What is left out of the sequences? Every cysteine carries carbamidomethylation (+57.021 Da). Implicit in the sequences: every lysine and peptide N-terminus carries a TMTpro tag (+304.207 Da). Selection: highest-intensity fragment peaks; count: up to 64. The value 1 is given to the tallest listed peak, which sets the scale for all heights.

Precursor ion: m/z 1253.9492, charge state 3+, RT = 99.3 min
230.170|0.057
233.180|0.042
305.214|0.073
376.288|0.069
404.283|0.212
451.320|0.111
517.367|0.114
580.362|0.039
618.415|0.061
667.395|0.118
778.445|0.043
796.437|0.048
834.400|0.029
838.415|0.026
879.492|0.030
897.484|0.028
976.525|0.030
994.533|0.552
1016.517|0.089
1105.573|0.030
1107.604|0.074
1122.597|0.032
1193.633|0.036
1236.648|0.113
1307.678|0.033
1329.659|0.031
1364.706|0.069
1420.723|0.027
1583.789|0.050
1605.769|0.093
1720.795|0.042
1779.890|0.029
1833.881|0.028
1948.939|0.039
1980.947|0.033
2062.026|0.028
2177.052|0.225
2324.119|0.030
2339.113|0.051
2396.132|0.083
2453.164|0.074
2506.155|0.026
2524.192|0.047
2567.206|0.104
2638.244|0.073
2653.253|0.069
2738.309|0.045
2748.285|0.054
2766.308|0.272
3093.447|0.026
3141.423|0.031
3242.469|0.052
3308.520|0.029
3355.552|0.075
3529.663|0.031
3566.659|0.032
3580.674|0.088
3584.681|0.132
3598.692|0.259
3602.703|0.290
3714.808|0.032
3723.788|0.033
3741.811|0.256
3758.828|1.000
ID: VLTCTDLEQGPNFFLDFENAQPTESEK, carrying a sodium ion in place of a proton (+21.982 Da) at an undetermined site (0.90)
Organism: Rattus norvegicus
Measured neutral mass: 3758.826 Da
Annotation: 2766.308 b(21) | 2177.052 b(16) | 404.283 b(1) | 667.395 y(3) | 517.367 b(2) | 1236.648 b(8) | 451.320 y(1) | 2567.206 b(19) | 2396.132 y(18) | 2453.164 b(18) | 1107.604 b(7) | 2638.244 b(20) | 305.214 tag ion | 1364.706 b(9) | 376.288 a(1) | 2653.253 y(20) | 618.415 b(3) | 2748.285 b(21)-H2O | 2339.113 y(17) | 1583.789 y(11) | 796.437 y(4) | 2524.192 y(19) | 2738.309 a(21) | 778.445 b(4) | 1720.795 y(12) | 580.362 y(2) | 1193.633 y(8) | 1980.947 y(14) | 1307.678 y(9) | 1122.597 y(7) | 1105.573 y(7)-NH3 | 879.492 b(5) | 2324.119 b(17) | 1779.890 b(13) | 897.484 y(5) | 1833.881 y(13) | 3093.447 b(24)

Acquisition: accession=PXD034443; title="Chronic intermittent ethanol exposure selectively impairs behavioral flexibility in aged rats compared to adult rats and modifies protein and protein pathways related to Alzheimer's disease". organism=Rattus norvegicus. Conditions of this sample: material: hippocampus; time: aged (70 weeks old at start); tmt mix: ethanol gavage and water gavage rats; fraction: 23. Proteins were proteolysed with trypsin. For these measurements the instrument was Q Exactive HF.